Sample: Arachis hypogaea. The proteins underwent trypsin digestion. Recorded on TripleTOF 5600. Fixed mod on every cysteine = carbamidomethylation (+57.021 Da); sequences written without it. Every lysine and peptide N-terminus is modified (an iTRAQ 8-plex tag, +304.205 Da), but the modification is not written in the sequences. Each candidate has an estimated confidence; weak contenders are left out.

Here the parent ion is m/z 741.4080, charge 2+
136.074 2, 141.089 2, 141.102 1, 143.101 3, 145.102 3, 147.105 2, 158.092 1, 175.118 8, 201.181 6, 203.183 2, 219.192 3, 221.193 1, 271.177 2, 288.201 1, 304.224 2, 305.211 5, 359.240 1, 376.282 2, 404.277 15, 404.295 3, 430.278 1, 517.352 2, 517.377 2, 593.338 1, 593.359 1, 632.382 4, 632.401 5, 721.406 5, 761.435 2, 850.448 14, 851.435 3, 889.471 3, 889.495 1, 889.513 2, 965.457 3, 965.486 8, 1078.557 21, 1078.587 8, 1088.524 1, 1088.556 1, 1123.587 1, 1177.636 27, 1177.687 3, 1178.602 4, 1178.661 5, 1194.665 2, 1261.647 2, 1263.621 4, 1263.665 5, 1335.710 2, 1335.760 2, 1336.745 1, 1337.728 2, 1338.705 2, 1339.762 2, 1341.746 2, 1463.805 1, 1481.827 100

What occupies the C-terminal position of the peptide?
R (arginine).

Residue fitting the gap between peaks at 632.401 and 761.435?
The residue mass of glutamate (E) is 129.043, which matches the gap of 129.034.

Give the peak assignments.
1481.827 p; 1078.557 y9; 404.277 b1; 850.448 y7; 175.118 y1; 632.401 b3; 721.406 y6; 305.211 tag ion; 965.457 y8; 136.074 imm(Y); 376.282 a1; 761.435 b4; 271.177 y2-NH3; 430.278 y4; 889.495 b5; 593.338 y5; 158.092 y1-NH3; 359.240 y3; 1123.587 b7; 288.201 y2

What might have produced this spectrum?
1) VLDEQYAAIR, probability 99%